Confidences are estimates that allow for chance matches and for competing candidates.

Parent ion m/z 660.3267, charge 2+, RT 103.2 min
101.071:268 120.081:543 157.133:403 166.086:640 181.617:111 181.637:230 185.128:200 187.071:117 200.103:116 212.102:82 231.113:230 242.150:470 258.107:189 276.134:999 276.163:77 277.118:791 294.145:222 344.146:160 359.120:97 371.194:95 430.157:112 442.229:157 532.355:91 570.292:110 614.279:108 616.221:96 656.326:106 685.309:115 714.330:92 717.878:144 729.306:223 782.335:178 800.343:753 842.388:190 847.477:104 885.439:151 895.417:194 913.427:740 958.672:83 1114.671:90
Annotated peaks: y(1) 166.09, y(2) 294.15, b(2) 185.13, b(3) 242.15, b(4) 371.19, b(5) 442.23, b(6) 570.29, b(7) 685.31, b(8) 800.34, b(9) 913.43, y(2)-18 276.13, y(2)-17 277.12, b(8)-18 782.34, b(9)-18 895.42, a(2) 157.13, int. GE 187.07, int. AQ 200.10, int. GEA 258.11, int. DDI 344.15, int. QDD 359.12, int. AQDD 430.16, imm Q 101.07, imm F 120.08
Candidate: ALGEAQDDILQF, probability 99%
Modifications: none
Bond coverage: 10 of 11
Measured neutral mass: 1318.639 Da
Termini: one end was not made by the enzyme
Residues the ladder does not order: A1-L2

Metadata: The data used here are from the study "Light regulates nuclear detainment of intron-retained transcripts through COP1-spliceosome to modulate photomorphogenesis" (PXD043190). Biological source: Arabidopsis thaliana. The proteins had been digested by trypsin. Acquisition: HCD on Orbitrap Fusion.